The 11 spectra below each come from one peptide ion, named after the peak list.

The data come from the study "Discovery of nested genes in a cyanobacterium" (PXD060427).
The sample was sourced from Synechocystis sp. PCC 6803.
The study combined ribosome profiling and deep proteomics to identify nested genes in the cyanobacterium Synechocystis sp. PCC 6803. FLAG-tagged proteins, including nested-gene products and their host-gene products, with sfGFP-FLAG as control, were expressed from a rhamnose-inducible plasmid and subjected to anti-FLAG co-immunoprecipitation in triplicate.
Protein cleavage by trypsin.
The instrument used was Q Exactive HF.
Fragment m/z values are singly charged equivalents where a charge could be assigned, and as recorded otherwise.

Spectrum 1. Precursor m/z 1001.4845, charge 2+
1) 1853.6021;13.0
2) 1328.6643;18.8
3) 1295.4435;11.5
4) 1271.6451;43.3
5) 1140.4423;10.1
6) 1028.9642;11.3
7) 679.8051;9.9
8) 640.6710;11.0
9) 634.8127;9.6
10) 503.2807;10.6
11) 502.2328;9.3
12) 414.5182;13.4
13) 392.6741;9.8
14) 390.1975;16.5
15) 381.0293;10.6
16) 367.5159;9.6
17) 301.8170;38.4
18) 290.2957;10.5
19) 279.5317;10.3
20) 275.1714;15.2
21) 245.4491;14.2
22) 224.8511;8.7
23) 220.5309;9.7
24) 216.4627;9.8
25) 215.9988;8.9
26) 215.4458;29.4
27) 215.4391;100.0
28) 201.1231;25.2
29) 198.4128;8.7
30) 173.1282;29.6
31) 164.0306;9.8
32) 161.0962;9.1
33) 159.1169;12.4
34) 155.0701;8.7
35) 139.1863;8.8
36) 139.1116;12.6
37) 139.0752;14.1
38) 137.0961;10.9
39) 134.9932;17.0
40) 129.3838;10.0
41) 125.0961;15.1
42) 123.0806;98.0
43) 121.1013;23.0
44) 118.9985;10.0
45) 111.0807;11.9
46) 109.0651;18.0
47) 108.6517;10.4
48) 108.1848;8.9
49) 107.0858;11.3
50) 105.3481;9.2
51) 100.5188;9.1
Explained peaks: {"y2": 275.1714, "y3": 390.1975, "y4": 503.2807, "y11": 1271.6451, "y12": 1328.6643, "b2": 201.1231, "a2": 173.1282}
ID: TVASEGEGPETLQEALDQK (prob. 90%)
Formula: C83H136N22O35; Backbone bonds with an ion: 6 of 18; Species: Synechocystis sp.

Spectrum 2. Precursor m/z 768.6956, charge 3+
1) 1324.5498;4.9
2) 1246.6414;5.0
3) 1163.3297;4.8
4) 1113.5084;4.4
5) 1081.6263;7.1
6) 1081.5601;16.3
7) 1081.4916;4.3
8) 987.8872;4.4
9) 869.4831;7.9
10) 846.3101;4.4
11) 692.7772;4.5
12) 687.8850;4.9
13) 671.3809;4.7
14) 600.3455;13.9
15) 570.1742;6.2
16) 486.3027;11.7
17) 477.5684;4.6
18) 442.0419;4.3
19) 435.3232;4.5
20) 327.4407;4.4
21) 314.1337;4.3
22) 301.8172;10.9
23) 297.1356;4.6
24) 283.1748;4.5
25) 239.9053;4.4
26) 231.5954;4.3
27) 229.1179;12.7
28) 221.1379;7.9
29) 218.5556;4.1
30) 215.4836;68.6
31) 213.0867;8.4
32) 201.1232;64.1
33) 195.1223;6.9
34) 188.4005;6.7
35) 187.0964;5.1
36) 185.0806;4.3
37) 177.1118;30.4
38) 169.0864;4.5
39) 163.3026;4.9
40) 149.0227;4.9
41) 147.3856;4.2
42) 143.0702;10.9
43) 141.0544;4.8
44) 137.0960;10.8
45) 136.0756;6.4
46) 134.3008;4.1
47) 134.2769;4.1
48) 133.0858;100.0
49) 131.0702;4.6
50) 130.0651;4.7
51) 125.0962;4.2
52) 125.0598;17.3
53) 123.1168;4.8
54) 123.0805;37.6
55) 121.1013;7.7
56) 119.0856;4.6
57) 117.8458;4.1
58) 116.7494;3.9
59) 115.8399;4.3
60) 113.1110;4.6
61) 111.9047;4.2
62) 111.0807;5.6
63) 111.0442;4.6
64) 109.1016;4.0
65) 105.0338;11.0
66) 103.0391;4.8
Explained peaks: {"y4": 486.3027, "y5": 600.3455, "y6": 671.3809, "y8": 869.4831, "y10": 1081.5601, "b2": 229.1179, "a2": 201.1232, "internal PDT": 314.1337, "imm. Y": 136.0756}
ID: DLGSSNYHWYPDTPANPTIR (prob. 90%)
Formula: C103H146N28O33; Backbone bonds with an ion: 6 of 19; Species: Synechocystis sp.

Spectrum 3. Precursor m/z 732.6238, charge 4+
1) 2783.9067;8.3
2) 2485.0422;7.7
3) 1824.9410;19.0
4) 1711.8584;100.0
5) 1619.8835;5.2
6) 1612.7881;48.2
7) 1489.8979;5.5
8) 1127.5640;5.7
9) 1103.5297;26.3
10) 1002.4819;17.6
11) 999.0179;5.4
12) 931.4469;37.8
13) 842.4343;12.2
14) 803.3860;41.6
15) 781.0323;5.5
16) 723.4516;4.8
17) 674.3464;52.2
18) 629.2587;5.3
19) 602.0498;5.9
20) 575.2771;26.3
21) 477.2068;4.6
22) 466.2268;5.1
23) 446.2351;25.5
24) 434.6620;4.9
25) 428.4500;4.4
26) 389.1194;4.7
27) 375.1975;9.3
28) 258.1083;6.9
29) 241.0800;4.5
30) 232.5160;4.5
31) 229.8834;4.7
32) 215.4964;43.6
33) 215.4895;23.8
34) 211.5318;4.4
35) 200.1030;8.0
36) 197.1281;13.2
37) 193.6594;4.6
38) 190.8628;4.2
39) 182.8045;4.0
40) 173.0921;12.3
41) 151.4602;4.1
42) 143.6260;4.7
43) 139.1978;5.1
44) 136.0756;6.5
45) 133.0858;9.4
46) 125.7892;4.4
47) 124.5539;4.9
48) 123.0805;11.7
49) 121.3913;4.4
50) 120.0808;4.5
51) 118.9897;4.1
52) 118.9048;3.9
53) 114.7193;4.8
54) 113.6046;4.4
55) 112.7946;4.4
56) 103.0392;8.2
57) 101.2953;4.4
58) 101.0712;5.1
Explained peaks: {"y3": 375.1975, "y4": 446.2351, "y5": 575.2771, "y6": 674.3464, "y7": 803.3860, "y8": 931.4469, "y8^2": 466.2268, "y9": 1002.4819, "y10": 1103.5297, "b15": 1612.7881, "b16": 1711.8584, "b17": 1824.9410, "b19^2": 999.0179, "b21^2": 1127.5640, "internal TA": 173.0921, "internal AQ": 200.1030, "internal QE": 258.1083, "imm. Q": 101.0712}
ID: ERLEAEALRAEAESGVITAQEVEAAER (prob. 90%)
Formula: C121H203N37O47; Backbone bonds with an ion: 10 of 26; Species: Synechocystis sp.

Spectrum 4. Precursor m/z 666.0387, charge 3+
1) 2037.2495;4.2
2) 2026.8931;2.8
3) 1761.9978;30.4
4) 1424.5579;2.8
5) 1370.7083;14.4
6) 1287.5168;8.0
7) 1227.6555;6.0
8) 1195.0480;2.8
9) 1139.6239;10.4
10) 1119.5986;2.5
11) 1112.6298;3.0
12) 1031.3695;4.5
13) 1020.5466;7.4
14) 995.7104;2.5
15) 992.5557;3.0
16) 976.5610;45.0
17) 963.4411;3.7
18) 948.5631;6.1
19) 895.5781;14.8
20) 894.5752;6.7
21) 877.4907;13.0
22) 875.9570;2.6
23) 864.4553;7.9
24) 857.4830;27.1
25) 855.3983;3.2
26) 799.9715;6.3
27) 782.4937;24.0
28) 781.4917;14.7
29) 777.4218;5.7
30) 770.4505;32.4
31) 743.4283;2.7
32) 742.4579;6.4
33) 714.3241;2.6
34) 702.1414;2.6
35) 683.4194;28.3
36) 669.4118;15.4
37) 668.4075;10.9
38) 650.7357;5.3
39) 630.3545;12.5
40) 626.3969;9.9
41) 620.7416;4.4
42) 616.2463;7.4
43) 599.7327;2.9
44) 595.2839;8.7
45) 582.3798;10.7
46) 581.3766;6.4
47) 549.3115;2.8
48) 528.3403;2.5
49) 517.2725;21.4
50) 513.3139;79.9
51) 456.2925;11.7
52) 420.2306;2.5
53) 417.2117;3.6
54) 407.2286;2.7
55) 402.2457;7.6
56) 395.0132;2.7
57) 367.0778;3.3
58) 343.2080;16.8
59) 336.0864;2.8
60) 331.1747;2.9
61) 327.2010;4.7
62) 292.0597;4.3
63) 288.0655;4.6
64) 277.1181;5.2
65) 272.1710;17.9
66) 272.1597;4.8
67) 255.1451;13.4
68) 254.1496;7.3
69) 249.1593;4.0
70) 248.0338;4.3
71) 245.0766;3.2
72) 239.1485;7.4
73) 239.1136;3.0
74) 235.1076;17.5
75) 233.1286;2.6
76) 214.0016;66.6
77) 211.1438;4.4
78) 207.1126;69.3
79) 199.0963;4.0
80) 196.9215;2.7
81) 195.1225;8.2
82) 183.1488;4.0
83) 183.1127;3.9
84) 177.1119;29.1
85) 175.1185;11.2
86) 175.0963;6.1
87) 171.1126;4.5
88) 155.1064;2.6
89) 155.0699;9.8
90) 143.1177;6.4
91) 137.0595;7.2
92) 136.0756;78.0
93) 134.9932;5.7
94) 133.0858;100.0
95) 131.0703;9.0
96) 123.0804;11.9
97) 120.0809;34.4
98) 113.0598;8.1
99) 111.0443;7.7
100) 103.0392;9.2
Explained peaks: {"y1": 175.1185, "y2": 272.1710, "y3": 343.2080, "y4": 456.2925, "y5": 513.3139, "y6": 626.3969, "y7": 683.4194, "y8": 770.4505, "y9": 857.4830, "y10": 1020.5466, "y14^2": 743.4283, "y15^2": 799.9715, "y16": 1761.9978, "b2": 235.1076, "b7": 877.4907, "b8": 976.5610, "b9": 1139.6239, "b12": 1370.7083, "y2-17": 255.1451, "a2": 207.1126, "a8": 948.5631, "internal GL-28": 143.1177, "internal GL": 171.1126, "internal PL-28": 183.1488, "internal PL": 211.1438, "imm. F": 120.0809, "imm. Y": 136.0756}
ID: SFYIRPLVYSSGLGIAPR (prob. 99%)
Formula: C94H146N24O24; Backbone bonds with an ion: 14 of 17; Species: Synechocystis sp.

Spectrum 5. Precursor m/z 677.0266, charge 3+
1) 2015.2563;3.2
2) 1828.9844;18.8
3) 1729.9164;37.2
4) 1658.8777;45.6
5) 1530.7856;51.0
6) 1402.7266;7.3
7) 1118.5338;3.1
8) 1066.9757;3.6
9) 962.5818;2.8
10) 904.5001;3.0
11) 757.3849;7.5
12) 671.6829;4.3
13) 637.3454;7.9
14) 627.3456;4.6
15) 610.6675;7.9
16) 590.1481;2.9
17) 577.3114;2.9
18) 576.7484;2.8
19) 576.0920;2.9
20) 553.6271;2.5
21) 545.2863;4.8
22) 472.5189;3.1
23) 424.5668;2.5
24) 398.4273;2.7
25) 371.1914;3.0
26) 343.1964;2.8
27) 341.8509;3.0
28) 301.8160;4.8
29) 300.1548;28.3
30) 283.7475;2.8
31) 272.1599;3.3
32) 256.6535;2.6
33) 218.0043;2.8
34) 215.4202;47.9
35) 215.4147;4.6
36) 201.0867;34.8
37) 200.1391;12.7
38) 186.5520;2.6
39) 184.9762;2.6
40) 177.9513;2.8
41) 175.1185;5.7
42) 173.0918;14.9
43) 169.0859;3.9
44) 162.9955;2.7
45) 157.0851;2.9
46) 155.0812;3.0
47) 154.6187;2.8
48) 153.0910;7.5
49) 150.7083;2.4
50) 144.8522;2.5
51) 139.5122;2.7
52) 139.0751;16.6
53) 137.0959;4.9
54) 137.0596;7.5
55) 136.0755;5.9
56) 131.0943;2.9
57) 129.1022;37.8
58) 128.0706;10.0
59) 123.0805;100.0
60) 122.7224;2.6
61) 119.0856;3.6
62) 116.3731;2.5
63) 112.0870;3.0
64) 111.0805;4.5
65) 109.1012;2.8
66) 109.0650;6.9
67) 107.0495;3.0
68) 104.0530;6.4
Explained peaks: {"y1": 175.1185, "y9^2": 545.2863, "y11^2": 637.3454, "y12": 1402.7266, "y13": 1530.7856, "y14": 1658.8777, "y15": 1729.9164, "y15^3": 577.3114, "y16": 1828.9844, "b2": 201.0867, "b3": 300.1548, "b4": 371.1914, "b6": 627.3456, "y13-17^2": 757.3849, "a2": 173.0918, "a3": 272.1599, "a4": 343.1964, "internal AK": 200.1391, "imm. R-17": 112.0870}
ID: AEVAKQEIATQTEADLRR (prob. 90%)
Formula: C84H145N27O31; Backbone bonds with an ion: 8 of 17; Species: Synechocystis sp.

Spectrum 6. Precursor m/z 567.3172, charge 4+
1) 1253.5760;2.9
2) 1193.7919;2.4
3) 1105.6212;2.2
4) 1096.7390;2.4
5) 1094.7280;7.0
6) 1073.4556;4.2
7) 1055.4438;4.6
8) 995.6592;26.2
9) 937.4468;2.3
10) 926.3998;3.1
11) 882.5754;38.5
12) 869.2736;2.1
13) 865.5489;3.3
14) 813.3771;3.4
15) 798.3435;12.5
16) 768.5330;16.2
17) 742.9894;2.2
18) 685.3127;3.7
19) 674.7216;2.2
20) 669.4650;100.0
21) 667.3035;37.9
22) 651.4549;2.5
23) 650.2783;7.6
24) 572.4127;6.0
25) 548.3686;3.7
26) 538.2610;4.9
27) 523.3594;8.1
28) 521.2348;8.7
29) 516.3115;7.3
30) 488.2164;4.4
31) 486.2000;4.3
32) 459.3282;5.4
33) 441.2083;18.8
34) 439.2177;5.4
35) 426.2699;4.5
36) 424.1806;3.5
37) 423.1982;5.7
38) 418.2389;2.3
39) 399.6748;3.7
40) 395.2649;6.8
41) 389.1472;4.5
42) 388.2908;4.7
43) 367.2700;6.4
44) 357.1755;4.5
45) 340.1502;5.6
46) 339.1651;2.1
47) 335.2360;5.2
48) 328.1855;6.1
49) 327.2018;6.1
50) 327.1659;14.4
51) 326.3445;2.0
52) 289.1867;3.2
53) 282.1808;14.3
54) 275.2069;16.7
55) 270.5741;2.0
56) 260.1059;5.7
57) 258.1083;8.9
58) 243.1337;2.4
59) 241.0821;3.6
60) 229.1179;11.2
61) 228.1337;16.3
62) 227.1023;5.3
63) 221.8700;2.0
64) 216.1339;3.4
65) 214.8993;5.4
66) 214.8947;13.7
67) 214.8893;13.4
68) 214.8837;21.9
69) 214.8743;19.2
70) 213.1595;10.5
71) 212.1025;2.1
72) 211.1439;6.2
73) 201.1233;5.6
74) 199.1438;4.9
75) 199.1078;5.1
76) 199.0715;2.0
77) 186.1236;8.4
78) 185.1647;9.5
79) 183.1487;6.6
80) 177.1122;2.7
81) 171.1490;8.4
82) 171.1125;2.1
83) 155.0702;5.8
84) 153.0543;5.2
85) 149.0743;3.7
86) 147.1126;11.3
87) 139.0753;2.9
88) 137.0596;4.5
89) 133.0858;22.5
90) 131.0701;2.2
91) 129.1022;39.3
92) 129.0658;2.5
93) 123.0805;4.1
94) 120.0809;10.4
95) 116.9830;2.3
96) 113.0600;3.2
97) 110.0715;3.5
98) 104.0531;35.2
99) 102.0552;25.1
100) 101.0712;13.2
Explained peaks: {"y1": 147.1126, "y2": 275.2069, "y3": 388.2908, "y4": 459.3282, "y5": 572.4127, "y6": 669.4650, "y6^2": 335.2360, "y7": 768.5330, "y8": 882.5754, "y9": 995.6592, "y10": 1094.7280, "y11": 1193.7919, "b6": 685.3127, "b9": 1073.4556, "y1-18": 129.1022, "y8-17": 865.5489, "b2-18": 199.0715, "b3-18": 327.1659, "b4-18": 441.2083, "b5-18": 538.2610, "b6-18": 667.3035, "b7-18": 798.3435, "b7-18^2": 399.6748, "b8-18": 926.3998, "b9-18": 1055.4438, "b11-18": 1253.5760, "a1": 102.0552, "internal VV-28": 171.1490, "internal PL-28": 183.1487, "internal VI-28": 185.1647, "internal PE-28": 199.1078, "internal VV": 199.1438, "internal EV-28": 201.1233, "internal PL": 211.1439, "internal NP": 212.1025, "internal VI": 213.1595, "internal SK": 216.1339, "internal PE": 227.1023, "internal IN": 228.1337, "internal EV": 229.1179, "internal QE": 258.1083, "internal MQ": 260.1059, "internal PLA": 282.1808, "internal VIN": 327.2018, "internal EVV": 328.1855, "internal QEV-18": 339.1651, "internal QEV": 357.1755, "internal EMQ": 389.1472, "internal PLAI": 395.2649, "internal VVIN": 426.2699, "internal PEMQ": 486.2000, "internal MQEV": 488.2164, "internal PLAIK": 523.3594, "imm. Q": 101.0712, "imm. M": 104.0531}
ID: ESKNPEMQEVVINVPLAIKK (prob. 99%)
Formula: C100H172N26O31S; Backbone bonds with an ion: 12 of 19; Species: Synechocystis sp.

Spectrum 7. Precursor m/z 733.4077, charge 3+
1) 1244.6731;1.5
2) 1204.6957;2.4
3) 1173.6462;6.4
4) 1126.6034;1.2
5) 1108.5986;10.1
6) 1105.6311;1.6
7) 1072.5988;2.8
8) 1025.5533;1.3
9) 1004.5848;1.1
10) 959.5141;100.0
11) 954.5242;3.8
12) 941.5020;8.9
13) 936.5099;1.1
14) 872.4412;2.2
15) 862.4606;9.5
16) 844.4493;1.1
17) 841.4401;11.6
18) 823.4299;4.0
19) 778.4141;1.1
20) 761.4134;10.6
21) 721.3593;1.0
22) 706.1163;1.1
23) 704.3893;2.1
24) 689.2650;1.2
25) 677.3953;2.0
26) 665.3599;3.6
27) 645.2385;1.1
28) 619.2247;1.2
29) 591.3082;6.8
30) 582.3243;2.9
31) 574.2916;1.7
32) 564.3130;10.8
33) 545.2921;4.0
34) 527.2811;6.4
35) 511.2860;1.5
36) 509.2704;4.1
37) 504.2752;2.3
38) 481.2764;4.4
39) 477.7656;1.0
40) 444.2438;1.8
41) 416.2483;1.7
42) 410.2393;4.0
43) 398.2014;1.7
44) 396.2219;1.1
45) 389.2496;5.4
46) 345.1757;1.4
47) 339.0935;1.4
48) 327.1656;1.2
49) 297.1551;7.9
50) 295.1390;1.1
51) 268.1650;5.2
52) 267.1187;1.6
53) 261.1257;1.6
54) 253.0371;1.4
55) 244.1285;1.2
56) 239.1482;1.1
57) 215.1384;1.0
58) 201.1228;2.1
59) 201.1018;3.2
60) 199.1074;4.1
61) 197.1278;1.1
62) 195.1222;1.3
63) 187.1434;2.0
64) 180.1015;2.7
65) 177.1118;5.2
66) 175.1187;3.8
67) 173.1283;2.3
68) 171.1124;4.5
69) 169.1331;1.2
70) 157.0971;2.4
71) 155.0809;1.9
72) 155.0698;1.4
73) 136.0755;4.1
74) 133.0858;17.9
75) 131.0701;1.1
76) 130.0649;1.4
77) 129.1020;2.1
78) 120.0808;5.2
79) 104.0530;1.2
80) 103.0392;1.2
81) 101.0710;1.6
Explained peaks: {"y1": 175.1187, "y3": 389.2496, "y4": 504.2752, "y5": 591.3082, "y6": 704.3893, "y7": 761.4134, "y8": 862.4606, "y9": 959.5141, "y10": 1072.5988, "y11": 1173.6462, "y12": 1244.6731, "b2": 157.0971, "b3": 244.1285, "b5": 444.2438, "b6": 545.2921, "b9": 841.4401, "b10": 954.5242, "b11": 1025.5533, "b12": 1126.6034, "y8-18": 844.4493, "y9-18": 941.5020, "b6-18": 527.2811, "b9-18": 823.4299, "b10-18": 936.5099, "b12-18": 1108.5986, "a2": 129.1020, "a5": 416.2483, "internal GL": 171.1124, "internal SL-28": 173.1283, "internal LT-28": 187.1434, "internal LT-18": 197.1278, "internal TP": 199.1074, "internal SL": 201.1228, "internal LT": 215.1384, "internal PAQ": 297.1551, "internal GSSL": 345.1757, "internal TPAQ": 398.2014, "internal PAQI": 410.2393, "internal PAQIA": 481.2764, "internal PAQIAT": 582.3243, "imm. Q": 101.0710}
ID: VGSSLTPAQIATLPTGLSDTLR (prob. 99%)
Formula: C95H164N26O33; Backbone bonds with an ion: 16 of 21; Species: Synechocystis sp.

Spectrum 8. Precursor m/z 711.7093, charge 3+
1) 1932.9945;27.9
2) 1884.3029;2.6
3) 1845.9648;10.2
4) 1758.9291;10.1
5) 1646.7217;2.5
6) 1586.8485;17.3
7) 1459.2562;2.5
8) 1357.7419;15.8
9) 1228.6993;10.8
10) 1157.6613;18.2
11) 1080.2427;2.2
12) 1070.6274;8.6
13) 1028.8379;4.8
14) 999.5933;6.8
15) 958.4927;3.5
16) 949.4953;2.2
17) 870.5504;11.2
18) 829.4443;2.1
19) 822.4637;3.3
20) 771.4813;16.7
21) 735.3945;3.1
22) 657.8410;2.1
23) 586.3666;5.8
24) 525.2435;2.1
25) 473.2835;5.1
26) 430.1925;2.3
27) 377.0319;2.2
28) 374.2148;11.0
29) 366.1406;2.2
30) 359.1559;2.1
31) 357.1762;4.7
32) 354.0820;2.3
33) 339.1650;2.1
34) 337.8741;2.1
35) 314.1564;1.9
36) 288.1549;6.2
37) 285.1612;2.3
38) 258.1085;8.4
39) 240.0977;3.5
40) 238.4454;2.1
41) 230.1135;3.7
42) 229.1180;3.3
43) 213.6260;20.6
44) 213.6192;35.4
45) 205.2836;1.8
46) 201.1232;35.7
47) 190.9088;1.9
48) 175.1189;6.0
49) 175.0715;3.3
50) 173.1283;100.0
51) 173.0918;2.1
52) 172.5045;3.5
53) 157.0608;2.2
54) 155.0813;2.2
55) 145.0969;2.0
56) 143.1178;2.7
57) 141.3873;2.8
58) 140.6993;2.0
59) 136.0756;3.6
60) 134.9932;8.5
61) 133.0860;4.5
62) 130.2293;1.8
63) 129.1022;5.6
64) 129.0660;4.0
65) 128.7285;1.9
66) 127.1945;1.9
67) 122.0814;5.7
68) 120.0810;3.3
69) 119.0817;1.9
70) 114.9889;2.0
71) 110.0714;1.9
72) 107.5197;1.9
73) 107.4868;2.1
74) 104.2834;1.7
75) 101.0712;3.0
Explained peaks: {"y1": 175.1189, "y3": 374.2148, "y4": 473.2835, "y5": 586.3666, "y7": 771.4813, "y8": 870.5504, "y9": 999.5933, "y10": 1070.6274, "y11": 1157.6613, "y12": 1228.6993, "y13": 1357.7419, "y15": 1586.8485, "y16^2": 829.4443, "y17": 1758.9291, "y18": 1845.9648, "y19": 1932.9945, "b2": 201.1232, "b3": 288.1549, "y19-17^2": 958.4927, "b4-18": 357.1762, "a2": 173.1283, "internal TA-28": 145.0969, "internal TA-18": 155.0813, "internal SS-18": 157.0608, "internal TA": 173.0918, "internal SS": 175.0715, "internal EV": 229.1180, "internal TQ": 230.1135, "internal QE-18": 240.0977, "internal QE": 258.1085, "internal TQE": 359.1559, "internal ATQE": 430.1925, "imm. Q": 101.0712}
ID: SLSSTATQEASAEVGKLVAQR (prob. 99%)
Formula: C88H153N27O34; Backbone bonds with an ion: 16 of 20; Species: Synechocystis sp.

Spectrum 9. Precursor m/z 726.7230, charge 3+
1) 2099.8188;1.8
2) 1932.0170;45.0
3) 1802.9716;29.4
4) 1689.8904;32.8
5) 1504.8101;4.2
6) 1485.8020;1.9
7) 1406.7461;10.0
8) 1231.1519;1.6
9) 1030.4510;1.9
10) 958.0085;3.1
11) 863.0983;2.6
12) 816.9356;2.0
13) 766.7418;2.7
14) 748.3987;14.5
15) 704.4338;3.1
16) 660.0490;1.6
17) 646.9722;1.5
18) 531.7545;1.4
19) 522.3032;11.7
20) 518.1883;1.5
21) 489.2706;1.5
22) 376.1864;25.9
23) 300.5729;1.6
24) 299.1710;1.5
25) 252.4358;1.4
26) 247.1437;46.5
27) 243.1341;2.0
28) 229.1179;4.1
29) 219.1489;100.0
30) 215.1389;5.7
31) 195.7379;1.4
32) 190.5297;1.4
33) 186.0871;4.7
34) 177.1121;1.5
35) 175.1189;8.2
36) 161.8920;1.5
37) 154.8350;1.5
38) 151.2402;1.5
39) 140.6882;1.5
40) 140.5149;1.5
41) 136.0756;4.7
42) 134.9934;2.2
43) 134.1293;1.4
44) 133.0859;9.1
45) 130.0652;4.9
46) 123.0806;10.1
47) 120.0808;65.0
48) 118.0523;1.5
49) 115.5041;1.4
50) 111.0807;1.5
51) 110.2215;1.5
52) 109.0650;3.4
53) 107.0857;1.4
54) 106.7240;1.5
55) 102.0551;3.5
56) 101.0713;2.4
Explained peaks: {"y1": 175.1189, "y4": 522.3032, "y6": 748.3987, "y13": 1504.8101, "y14^2": 816.9356, "y15": 1689.8904, "y16": 1802.9716, "y17": 1932.0170, "b2": 247.1437, "b3": 376.1864, "b4": 489.2706, "a2": 219.1489, "internal GQ": 186.0871, "internal EL-28": 215.1389, "internal VE": 229.1179, "internal EL": 243.1341, "internal LGQ": 299.1710, "imm. Q": 101.0713, "imm. E": 102.0551, "imm. F": 120.0808, "imm. Y": 136.0756}
ID: FVELGQVSAIRTEPEIAYR (prob. 90%)
Formula: C98H156N26O30; Backbone bonds with an ion: 8 of 18; Species: Synechocystis sp.

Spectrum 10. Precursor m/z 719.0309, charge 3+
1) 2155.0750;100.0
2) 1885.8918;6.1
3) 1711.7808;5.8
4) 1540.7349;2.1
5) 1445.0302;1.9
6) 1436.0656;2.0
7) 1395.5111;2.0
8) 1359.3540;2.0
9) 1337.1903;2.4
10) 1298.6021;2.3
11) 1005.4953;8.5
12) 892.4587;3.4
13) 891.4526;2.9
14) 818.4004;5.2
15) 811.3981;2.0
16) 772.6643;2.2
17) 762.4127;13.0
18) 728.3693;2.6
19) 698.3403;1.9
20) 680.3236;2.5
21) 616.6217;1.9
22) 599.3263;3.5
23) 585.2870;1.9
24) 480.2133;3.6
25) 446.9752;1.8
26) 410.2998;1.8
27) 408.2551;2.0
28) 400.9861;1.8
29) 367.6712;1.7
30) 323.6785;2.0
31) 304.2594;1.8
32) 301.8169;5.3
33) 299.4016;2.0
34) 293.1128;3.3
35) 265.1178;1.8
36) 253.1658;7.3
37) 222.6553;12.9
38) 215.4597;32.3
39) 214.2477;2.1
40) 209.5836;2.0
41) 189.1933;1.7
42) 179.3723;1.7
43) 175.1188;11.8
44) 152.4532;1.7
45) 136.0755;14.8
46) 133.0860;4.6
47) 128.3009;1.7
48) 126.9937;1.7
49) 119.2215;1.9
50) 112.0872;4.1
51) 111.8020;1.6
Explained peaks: {"y1": 175.1188, "y3^2": 222.6553, "y13^2": 811.3981, "y15": 1885.8918, "b6": 762.4127, "b7": 891.4526, "b8": 1005.4953, "b14": 1711.7808, "y5-17": 599.3263, "y6-17": 728.3693, "b2-17": 253.1658, "precursor": 2155.0750, "imm. R-17": 112.0872, "imm. Y": 136.0755}
ID: LRTYIDENYEIEGDLRR (prob. 90%)
Formula: C93H147N27O32; Backbone bonds with an ion: 7 of 16; Species: Synechocystis sp.

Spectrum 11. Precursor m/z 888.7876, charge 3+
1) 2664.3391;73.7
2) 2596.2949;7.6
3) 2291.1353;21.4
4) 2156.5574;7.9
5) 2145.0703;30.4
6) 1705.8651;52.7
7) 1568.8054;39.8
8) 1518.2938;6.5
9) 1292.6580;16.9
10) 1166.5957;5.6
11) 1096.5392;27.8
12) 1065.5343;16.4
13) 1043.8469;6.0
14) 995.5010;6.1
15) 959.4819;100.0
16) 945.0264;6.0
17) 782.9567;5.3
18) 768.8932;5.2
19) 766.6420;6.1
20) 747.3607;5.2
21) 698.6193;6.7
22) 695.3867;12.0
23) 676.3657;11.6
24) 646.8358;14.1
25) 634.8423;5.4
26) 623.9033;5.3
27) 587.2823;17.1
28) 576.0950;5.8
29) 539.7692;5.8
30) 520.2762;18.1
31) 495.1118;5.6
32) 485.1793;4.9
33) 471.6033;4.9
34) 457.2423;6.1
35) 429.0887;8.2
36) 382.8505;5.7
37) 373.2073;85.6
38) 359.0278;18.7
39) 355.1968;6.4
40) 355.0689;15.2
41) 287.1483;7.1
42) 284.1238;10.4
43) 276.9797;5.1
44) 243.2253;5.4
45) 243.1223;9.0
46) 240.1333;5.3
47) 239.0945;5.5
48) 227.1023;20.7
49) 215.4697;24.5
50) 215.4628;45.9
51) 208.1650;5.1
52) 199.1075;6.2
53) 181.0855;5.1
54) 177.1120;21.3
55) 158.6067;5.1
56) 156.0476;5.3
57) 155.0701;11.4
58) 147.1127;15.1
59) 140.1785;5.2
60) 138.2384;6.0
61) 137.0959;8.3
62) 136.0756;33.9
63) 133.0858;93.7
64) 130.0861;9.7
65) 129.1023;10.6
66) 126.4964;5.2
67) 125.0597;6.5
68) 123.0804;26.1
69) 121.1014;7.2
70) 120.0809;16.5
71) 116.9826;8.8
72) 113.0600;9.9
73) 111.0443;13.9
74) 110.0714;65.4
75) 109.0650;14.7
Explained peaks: {"y1": 147.1127, "y3": 373.2073, "y4": 520.2762, "y6": 676.3657, "y9": 959.4819, "y10": 1096.5392, "b5": 695.3867, "b9": 1065.5343, "b11": 1292.6580, "b11^2": 646.8358, "b13": 1568.8054, "b14": 1705.8651, "b19": 2145.0703, "y1-18": 129.1023, "y1-17": 130.0861, "y3-18": 355.1968, "y10-18^2": 539.7692, "precursor": 2664.3391, "internal PE-28": 199.1075, "internal PE": 227.1023, "internal PAD": 284.1238, "internal PADGVF": 587.2823, "imm. H": 110.0714, "imm. F": 120.0809, "imm. Y": 136.0756}
ID: IYRVYPSGEVQYLHPADGVFPEK (prob. 90%)
Formula: C125H182N30O35; Backbone bonds with an ion: 9 of 22; Species: Synechocystis sp.